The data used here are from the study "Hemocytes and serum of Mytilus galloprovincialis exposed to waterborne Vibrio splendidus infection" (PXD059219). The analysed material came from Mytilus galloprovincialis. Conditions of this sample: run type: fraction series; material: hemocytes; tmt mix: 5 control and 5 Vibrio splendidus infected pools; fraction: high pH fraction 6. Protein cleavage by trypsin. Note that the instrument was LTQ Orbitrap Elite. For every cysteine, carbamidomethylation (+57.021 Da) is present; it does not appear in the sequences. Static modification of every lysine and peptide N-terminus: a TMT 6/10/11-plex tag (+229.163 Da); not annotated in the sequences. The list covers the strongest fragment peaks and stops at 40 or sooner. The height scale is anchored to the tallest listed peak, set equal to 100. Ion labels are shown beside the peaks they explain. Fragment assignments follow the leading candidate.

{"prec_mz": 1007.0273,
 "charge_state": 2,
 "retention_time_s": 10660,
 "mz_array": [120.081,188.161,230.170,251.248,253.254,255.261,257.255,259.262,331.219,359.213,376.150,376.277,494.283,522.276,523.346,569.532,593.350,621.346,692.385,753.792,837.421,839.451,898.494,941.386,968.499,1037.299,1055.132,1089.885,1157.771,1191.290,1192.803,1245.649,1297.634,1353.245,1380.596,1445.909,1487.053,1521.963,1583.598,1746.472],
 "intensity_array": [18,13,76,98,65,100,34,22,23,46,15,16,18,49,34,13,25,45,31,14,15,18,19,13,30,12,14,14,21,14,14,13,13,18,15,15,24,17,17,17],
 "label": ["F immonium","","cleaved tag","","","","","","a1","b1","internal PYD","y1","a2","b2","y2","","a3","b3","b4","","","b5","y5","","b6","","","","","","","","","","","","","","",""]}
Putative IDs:
1. EYVAFEFPYDFK (prob. 0.99)
Mods: only the fixed ones | Molecular formula: C94[13C]8H139N15[15N]2O25 | Precursor error: +3.1 ppm | Intensity explained: 43% | Bonds covered: 9 of 11 | Taxon: Mytilus galloprovincialis | Precursor neutral mass: 2012.040 Da